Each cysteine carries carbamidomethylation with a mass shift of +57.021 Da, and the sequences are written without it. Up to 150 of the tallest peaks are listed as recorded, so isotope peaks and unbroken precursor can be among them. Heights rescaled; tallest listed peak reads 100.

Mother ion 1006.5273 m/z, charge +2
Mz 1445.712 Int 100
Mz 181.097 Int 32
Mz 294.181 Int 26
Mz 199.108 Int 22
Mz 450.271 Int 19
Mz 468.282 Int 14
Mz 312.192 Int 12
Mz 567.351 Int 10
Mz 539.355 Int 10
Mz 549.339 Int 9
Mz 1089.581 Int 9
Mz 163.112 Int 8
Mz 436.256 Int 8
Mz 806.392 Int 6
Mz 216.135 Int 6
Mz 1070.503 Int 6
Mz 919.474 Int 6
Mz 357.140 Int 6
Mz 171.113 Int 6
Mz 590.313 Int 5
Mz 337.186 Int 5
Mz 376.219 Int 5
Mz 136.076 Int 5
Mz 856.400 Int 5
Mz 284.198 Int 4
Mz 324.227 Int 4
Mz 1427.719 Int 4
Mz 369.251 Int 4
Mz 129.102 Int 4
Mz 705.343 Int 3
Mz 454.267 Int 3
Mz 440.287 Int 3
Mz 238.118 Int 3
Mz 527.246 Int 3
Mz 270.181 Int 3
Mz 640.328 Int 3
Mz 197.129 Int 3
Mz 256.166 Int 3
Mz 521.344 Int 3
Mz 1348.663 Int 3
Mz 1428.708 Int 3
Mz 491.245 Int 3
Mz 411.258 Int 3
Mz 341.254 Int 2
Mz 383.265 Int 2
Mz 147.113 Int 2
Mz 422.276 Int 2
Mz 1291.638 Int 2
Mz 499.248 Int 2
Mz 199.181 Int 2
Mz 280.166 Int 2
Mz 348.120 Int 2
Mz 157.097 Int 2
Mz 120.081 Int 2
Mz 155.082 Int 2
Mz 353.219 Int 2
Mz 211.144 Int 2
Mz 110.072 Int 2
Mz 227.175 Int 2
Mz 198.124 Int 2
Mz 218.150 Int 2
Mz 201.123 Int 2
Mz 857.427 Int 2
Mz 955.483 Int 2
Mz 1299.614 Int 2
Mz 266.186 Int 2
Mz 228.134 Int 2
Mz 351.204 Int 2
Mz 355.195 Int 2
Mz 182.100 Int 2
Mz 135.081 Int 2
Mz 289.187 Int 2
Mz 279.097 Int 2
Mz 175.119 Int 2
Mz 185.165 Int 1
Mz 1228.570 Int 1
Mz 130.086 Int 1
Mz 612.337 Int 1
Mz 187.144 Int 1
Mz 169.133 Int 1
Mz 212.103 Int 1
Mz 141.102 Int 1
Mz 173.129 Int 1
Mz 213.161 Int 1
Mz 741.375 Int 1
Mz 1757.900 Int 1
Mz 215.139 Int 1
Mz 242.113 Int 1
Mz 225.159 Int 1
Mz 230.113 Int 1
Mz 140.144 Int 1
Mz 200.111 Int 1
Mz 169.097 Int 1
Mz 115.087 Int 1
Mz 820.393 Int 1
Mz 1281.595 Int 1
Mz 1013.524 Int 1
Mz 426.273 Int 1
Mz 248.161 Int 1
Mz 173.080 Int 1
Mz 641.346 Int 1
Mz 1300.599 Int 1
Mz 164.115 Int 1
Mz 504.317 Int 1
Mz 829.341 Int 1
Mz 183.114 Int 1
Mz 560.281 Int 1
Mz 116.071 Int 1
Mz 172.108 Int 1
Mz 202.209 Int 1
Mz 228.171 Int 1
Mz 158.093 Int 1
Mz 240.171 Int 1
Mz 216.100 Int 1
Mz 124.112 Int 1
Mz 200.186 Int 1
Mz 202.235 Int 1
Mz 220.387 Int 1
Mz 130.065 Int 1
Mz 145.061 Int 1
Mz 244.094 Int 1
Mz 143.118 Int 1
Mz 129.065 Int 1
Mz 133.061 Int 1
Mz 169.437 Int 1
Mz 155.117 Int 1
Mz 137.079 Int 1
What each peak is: a2 at 129.10; y1-NH3 at 130.09; internal GL-CO at 143.12; internal GS at 145.06; y1 at 147.11; internal PG at 155.08; b2 at 157.10; internal VP-CO at 169.13; internal GL at 171.11; internal PT-H2O at 181.10; internal PT-H2O 13C at 182.10; internal TI-CO at 187.14; internal VP at 197.13; internal PT at 199.11; internal LL-CO at 199.18; internal PT 13C at 200.11; internal LL-CO 13C at 200.19; y2-NH3 at 201.12; internal IP at 211.14; internal SAA-H2O at 212.10; internal TI at 215.14; y2 at 218.15; internal LL at 227.18; a3 at 228.17; internal SAA at 230.11; internal PGS at 242.11; b3 at 256.17; internal GLL at 284.20; y3 at 289.19; internal PTI-H2O at 294.18; internal PTI at 312.19; b4 at 353.22; internal GVPT at 355.20; internal PGSD at 357.14; y4 at 376.22; internal VPTI at 411.26; a5 at 426.27; b5-H2O at 436.26; b5 at 454.27; y5 at 491.25; internal PGSDGL at 527.25; a6 at 539.36; b6-H2O at 549.34; b6 at 567.35; y6 at 590.31; y7 at 705.34; y8 at 806.39; y9 at 919.47; y11 at 1089.58; y13 at 1291.64; y14 at 1348.66; y15 at 1445.71
Potential peptides:
#1 VGVPTIPGSDGLLTDVDSAAK (confident, 99%)
Chemical formula: C87H146N22O32 | Mass error: -3.6 ppm | Intensity explained: 68% | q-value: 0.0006 | Organism: Synechococcus elongatus | Observed mass: 2011.040 Da

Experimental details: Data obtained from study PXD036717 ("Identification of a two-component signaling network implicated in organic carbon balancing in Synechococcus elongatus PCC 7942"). The sample derives from Synechococcus elongatus PCC 7942 = FACHB-805. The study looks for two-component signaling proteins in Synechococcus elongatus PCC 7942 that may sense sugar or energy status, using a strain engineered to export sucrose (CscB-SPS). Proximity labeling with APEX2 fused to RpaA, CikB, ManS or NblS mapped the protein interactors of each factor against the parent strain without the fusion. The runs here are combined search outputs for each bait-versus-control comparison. APEX2 proximity labeling with biotin phenol and H2O2, streptavidin enrichment, SDS-PAGE, in-gel trypsin digestion; nanoLC C18 with Easy-nLC 1000, Q Exactive, top-15 DDA with HCD. The sample: strain: PCC 7942; material: cells; genotype: sucrose export strain (CscB-SPS); extract: streptavidin-enriched biotinylated proteins; comparison: RpaA-APEX2 bait versus parent strain without fusion. Protease used: trypsin. Spectrometer: Q Exactive. The peak lists were processed by MaxQuant, which moves fragments of known charge to their 1+ m/z.